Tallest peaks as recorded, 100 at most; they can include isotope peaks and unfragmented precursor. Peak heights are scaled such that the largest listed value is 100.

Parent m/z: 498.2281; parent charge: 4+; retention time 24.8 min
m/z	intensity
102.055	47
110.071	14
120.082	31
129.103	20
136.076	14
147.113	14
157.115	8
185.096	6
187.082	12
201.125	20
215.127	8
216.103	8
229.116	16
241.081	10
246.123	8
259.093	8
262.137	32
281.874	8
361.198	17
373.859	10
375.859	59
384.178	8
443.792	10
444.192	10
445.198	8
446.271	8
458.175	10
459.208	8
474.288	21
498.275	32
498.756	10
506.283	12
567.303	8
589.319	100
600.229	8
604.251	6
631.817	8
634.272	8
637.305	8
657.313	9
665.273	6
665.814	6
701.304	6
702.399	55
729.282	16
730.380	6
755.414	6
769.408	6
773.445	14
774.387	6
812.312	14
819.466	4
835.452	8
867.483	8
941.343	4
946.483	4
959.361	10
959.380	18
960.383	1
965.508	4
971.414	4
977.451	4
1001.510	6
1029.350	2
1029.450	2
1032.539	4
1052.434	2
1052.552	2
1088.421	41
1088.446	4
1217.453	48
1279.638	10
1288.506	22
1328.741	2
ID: HYHSGM(+15.99)TEEEAIDLVDK (98%)
Modifications: oxidation on M6
Calculated monoisotopic mass: 1988.8786 Da
Error: +2.4 ppm
Backbone bonds with an ion: 9 of 16
Observed mass: 1988.883 Da
Residues the ladder does not order: H1-M6, T7-E8, L14-V15
Identified fragments: 102.055 (imm(E)), 110.071 (imm(H)), 129.103 (y1-H2O), 136.076 (imm(Y)), 147.113 (y1), 201.125 (ID-CO internal), 229.116 (ID internal), 241.081 (EE-H2O internal), 259.093 (EE internal), 262.137 (y2), 474.288 (y4), 589.319 (y5), 600.229 (b10-H2O^2), 701.304 (b12^2), 702.399 (y6), 729.282 (b6), 773.445 (y7), 812.312 (b7-H2O), 941.343 (b8-H2O), 959.361 (b8), 1088.421 (b9), 1217.453 (b10), 1288.506 (b11)

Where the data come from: The material is from Cucumis melo var. momordica. Peptides were generated by digestion with trypsin. Data were collected on TripleTOF 5600.